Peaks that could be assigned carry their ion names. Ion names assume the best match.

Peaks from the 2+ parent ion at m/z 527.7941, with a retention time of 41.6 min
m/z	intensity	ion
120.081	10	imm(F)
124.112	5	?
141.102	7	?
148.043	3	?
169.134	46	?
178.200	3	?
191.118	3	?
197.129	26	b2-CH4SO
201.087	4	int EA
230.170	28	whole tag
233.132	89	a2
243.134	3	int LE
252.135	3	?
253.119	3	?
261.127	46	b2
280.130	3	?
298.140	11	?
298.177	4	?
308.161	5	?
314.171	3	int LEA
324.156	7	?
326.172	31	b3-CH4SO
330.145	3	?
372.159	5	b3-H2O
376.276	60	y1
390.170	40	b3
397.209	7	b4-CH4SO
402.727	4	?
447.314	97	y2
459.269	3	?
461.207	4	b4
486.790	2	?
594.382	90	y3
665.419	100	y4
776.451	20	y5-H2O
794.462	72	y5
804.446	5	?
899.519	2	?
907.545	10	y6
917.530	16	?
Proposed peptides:
1. M[+15.9949]LEAFAK[+229.1629] - near certain
Modifications: oxidation on M1 and a TMT 6/10/11-plex tag on K7
Molecular formula: C45[13C]4H80N9[15N]O13S
Monoisotopic mass: 1053.5732 Da
Precursor error: +0.5 ppm
Intensity explained: 84%
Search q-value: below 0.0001
Source protein: Peroxisomal carnitine O-octanoyltransferase (Crot, Q9DC50)
Protein positions: 483-489
Neutral mass: 1053.574 Da

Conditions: The sample was obtained from Mus musculus. The peptides come from proteins digested with trypsin. Mass spectrometer Orbitrap Fusion Lumos, fragmentation HCD.